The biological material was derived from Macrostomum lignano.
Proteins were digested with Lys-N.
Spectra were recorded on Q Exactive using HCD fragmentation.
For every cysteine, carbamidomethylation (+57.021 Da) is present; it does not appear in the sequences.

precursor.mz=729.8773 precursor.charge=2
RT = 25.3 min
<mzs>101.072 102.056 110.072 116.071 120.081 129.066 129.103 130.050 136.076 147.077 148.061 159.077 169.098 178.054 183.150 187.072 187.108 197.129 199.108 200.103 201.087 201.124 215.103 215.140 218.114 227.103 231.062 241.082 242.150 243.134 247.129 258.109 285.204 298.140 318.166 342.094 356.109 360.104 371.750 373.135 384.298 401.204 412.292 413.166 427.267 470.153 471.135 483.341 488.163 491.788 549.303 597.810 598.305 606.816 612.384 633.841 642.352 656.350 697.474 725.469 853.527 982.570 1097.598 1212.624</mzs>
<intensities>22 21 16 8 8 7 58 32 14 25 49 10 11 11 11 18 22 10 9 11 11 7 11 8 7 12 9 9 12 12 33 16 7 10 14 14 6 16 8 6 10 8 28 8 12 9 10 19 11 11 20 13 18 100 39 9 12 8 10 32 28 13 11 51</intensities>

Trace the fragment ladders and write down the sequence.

Converting the precursor at m/z 729.8773 (2+) to neutral mass gives 1457.740 Da.

From the N-terminus, the b series, with one proton (1.007) as its origin:
b2 285.204: +284.197 = perhaps K + R (order unknown)
b4 483.341: +198.137 = a mass that would fit V + V
b5 612.384: +129.043 = E
b6 725.469: +113.085 = L/I
b7 853.527: +128.058 = Q
b8 982.570: +129.043 = E
b9 1097.598: +115.028 = D
b10 1212.624: +115.026 = D
Beyond the last b ion, up to the whole peptide (MH+, less water): 228.11 = perhaps D + L/I, or E + V, or M + P (order unknown)

Partial sequence: [gap 284.197][gap 198.137]ELQEDD[gap 228.11]. Any L could be I.

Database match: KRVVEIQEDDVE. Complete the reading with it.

The gap of 284.197 is KR, calculated 284.196.
The gap of 198.137 is VV, calculated 198.137.
The gap of 228.11 is VE, calculated 228.111.
Calculated mass 1457.736 Da; observed 1457.740 Da.

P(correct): 0.99
Assigned peaks: y1 148.061, y2 247.129, b2 285.204, b4 483.341, b5 612.384, b6 725.469, b7 853.527, b7^2 427.267, b8 982.570, b8^2 491.788, b9 1097.598, b9^2 549.303, b10 1212.624, b10^2 606.816, b11^2 656.350, y1-18 130.050, b10-18^2 597.810, b10-17^2 598.305, a6 697.474, DV-28 internal 187.108, DV internal 215.103, EI-28 internal 215.140, DD internal 231.062, IQ internal 242.150, EI internal 243.134, QE internal 258.109, EDD-18 internal 342.094, EDD internal 360.104, QED internal 373.135, QEDD internal 488.163, imm(Q) 101.072, imm(E) 102.056